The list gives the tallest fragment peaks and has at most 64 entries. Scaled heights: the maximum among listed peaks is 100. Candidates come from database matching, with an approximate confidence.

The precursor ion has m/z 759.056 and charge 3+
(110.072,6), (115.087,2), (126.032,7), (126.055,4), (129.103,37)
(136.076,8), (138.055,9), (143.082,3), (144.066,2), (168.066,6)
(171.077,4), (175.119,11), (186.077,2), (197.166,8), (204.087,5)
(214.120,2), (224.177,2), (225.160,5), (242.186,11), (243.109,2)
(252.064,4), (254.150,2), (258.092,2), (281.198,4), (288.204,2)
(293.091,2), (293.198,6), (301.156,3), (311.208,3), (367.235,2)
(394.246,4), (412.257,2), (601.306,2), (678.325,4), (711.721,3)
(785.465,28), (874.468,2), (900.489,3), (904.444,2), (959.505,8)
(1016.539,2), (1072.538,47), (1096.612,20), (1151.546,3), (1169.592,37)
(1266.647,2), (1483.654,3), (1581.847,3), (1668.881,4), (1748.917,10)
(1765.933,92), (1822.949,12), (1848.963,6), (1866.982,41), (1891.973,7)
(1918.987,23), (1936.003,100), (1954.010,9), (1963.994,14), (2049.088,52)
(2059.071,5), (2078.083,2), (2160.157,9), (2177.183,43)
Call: KIST(+79.97)PSNNTRPVDAAQVQLR
Probability correct: 0.55
Other possibilities: KIS(+79.97)TPSNNTRPVDAAQVQLR - 0.35; KISTPS(+79.97)NNTRPVDAAQVQLR - 0.05
Localization is not certain.
From protein: G-protein-signaling modulator 2 (A0A913WQV0) | Organism: Exaiptasia diaphana
Peak identities for the first candidate:
| m/z | ion |
|---|---|
| 175.119 | y(1) +R |
| 288.204 | y(2) +L |
| 785.465 | y(7) |
| 900.489 | y(8) +D |
| 1096.612 | y(10) +PV |
| 1581.847 | y(14) |
| 1668.881 | y(15) +S |
| 1765.933 | y(16) +P |
| 242.186 | b(2) +KI |
| 1748.917 | y(16)-NH3 |
| 874.468 | y(16)-H2O++ |
| 1848.963 | y(17)-H3PO4 |
| 1936.003 | y(18)-H3PO4 |
| 2049.088 | y(19)-H3PO4 |
| 224.177 | b(2)-H2O |
| 225.160 | b(2)-NH3 |
| 311.208 | b(3)-H2O |
| 412.257 | b(4)-H3PO4 |
| 115.087 | internal AA-CO |
| 143.082 | internal AA |

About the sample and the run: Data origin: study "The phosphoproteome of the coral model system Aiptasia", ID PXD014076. Species of origin: Exaiptasia diaphana. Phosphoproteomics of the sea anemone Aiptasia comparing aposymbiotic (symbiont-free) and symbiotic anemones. Recorded for this sample: material: whole anemones; extract: TiO2 phosphopeptide enrichment after high pH fractionation. Proteolysis: trypsin. The peak lists were processed by MaxQuant, which moves fragments of known charge to their 1+ m/z.